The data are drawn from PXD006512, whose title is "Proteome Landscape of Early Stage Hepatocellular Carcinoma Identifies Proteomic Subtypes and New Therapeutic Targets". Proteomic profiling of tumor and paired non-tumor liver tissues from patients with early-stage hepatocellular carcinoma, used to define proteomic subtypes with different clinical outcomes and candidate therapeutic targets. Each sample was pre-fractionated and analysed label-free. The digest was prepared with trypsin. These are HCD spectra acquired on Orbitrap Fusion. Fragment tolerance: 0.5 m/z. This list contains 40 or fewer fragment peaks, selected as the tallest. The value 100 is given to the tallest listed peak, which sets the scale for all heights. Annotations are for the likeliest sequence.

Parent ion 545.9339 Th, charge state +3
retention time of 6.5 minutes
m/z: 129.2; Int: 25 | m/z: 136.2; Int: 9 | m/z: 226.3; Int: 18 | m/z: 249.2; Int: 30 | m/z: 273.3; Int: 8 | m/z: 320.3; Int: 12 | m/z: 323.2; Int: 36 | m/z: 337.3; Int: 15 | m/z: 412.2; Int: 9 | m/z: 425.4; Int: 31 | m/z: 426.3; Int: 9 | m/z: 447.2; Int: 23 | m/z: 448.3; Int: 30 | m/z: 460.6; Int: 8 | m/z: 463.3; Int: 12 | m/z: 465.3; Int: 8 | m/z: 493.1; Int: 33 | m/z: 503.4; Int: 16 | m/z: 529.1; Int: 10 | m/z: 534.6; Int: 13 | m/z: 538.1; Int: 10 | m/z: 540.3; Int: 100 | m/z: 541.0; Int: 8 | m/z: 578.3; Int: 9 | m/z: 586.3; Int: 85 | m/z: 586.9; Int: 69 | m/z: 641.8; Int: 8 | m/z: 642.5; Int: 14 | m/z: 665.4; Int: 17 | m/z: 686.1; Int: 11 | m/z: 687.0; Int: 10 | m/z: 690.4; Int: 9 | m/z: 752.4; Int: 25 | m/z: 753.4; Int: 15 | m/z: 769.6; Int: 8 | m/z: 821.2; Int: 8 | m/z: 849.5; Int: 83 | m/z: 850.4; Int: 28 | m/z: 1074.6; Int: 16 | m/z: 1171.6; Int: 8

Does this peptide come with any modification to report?
No, nothing to report.

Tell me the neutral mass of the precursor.
Evaluating 3 × (m/z − 1.00728) gives 1634.780 Da.

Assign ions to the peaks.
463.3 y5 | 578.3 y6 | 665.4 y7 | 752.4 y8 | 849.5 y9 | 425.4 y9(2+) | 1074.6 y11 | 538.1 y11(2+) | 1171.6 y12 | 586.3 y12(2+) | 686.1 y14(2+) | 503.4 y15(3+) | 337.3 b3 | 465.3 b4 | 249.2 b2-17 | 320.3 b3-17 | 447.2 b4-18 | 448.3 b4-17 | 769.6 b7-18 | 540.3 precursor-18(3+) | 753.4 y8 iso1 | 850.4 y9 iso1

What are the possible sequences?
1. QHAQPPKPSSDSSGGR, probability 99%

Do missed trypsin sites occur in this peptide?
No.